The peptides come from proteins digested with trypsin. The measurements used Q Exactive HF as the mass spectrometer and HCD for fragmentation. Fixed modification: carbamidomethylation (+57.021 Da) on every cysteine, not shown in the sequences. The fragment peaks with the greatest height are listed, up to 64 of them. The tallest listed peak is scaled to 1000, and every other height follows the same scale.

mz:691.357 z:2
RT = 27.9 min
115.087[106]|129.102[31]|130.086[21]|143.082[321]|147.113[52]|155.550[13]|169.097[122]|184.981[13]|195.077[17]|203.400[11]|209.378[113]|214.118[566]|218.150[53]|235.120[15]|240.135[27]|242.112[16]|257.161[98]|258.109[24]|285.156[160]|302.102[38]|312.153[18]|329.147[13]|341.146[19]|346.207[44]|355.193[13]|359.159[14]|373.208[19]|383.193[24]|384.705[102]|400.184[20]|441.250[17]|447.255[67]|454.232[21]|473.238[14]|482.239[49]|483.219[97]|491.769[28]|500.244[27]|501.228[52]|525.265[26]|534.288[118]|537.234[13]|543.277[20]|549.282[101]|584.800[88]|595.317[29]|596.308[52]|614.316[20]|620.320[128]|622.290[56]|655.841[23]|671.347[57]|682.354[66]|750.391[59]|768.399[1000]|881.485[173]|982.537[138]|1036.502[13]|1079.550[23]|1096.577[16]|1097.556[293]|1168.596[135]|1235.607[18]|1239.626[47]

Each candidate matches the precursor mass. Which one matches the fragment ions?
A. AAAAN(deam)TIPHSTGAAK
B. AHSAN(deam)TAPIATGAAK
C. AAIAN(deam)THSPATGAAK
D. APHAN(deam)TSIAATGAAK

Answer: A
Matches (b and y ions) = 27 for A, 7 for B, 11 for C and 8 for D.

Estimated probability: 0.99
Fragment matches: 147.113 y1 | 218.150 y2 | 346.207 y4 | 447.255 y5 | 534.288 y6 | 671.347 y7 | 768.399 y8 | 384.705 y8^2+ | 881.485 y9 | 441.250 y9^2+ | 982.537 y10 | 491.769 y10^2+ | 1097.556 y11 | 549.282 y11^2+ | 1168.596 y12 | 584.800 y12^2+ | 1239.626 y13 | 620.320 y13^2+ | 655.841 y14^2+ | 143.082 b2 | 214.118 b3 | 285.156 b4 | 400.184 b5 | 501.228 b6 | 614.316 b7 | 1036.502 b11 | 1235.607 b14 | 129.102 y1-H2O | 130.086 y1-NH3 | 750.391 y8-H2O | 1079.550 y11-H2O | 483.219 b6-H2O | 596.308 b7-H2O | 115.087 a2 | 257.161 a4 | 473.238 a6 | 682.354 prec-H2O^2+ | 235.120 internal PH | 258.109 internal AAN(deam) | 329.147 internal AAAN(deam) | 359.159 internal AAN(deam)T